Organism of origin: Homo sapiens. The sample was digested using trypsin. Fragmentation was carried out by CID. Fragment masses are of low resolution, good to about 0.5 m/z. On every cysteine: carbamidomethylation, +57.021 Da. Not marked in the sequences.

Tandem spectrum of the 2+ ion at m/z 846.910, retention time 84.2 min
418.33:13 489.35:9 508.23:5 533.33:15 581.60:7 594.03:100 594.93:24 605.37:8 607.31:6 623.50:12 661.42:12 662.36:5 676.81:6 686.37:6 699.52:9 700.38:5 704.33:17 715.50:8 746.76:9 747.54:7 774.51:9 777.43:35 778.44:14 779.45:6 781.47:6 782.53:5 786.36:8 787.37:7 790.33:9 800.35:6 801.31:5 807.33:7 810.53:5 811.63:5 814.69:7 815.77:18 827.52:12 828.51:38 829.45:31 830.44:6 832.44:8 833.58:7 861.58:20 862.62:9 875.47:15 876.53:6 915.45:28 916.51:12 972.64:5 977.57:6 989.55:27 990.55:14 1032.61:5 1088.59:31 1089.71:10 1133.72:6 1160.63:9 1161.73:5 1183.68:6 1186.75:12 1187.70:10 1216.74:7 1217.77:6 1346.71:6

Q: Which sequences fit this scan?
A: {"AEM[Oxidation]EGAVQSIQGELSK": "99%"}

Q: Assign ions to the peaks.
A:
- 533.33: y5
- 661.42: y6
- 774.51: y7
- 861.58: y8
- 989.55: y9
- 1088.59: y10
- 1216.74: y12
- 811.63: y15^2
- 605.37: b6
- 704.33: b7
- 832.44: b8
- 1032.61: b10
- 1160.63: b11
- 1346.71: b13
- 972.64: y9-NH3
- 686.37: b7-H2O
- 662.36: y6 13C
- 862.62: y8 13C
- 990.55: y9 13C
- 1089.71: y10 13C
- 1161.73: b11 13C
- 1217.77: y12 13C

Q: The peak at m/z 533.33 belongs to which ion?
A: m/z 533.33 is identified as y5, representing the last 5 residues (GELSK), charge 1+.

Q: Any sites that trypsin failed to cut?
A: Zero.